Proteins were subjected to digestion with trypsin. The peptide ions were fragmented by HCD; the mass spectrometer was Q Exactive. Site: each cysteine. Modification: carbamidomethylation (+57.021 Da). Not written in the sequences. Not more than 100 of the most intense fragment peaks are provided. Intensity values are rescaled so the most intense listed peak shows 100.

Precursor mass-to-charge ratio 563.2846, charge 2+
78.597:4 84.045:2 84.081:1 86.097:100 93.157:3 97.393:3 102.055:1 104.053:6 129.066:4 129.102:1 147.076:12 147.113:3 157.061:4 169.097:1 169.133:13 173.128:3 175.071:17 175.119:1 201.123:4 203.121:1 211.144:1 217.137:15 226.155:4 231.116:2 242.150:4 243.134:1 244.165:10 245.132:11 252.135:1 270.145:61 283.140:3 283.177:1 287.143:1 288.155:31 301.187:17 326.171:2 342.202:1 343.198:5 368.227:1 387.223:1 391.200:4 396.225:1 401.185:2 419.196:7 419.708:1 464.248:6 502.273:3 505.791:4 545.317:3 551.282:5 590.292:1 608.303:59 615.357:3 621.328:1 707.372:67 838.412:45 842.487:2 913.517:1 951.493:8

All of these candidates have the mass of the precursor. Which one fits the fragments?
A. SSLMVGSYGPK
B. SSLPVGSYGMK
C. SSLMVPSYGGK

Which one? A, SSLMVGSYGPK.

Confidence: 99%
What each peak is:
- 86.097: imm(L/I)
- 707.372: y7
- 270.145: b3-H2O
- 608.303: y6
- 838.412: y8
- 288.155: b3
- 175.071: b2
- 301.187: y3
- 217.137: internal-LM-CO
- 147.076: a2
- 245.132: internal-LM
- 244.165: y2
- 951.493: y9
- 419.196: b4
- 104.053: imm(M)
- 464.248: y4
- 551.282: y5
- 226.155: y2-H2O
- 201.123: internal-SL
- 157.061: b2-H2O
- 391.200: a4
- 173.128: internal-SL-CO
- 147.113: y1
- 401.185: b4-H2O
- 231.116: internal-MV
- 203.121: internal-MV-CO
- 84.081: imm(K-NH3)
- 129.102: y1-H2O
- 590.292: y6-H2O
- 283.177: y3-H2O
- 419.708: y8^2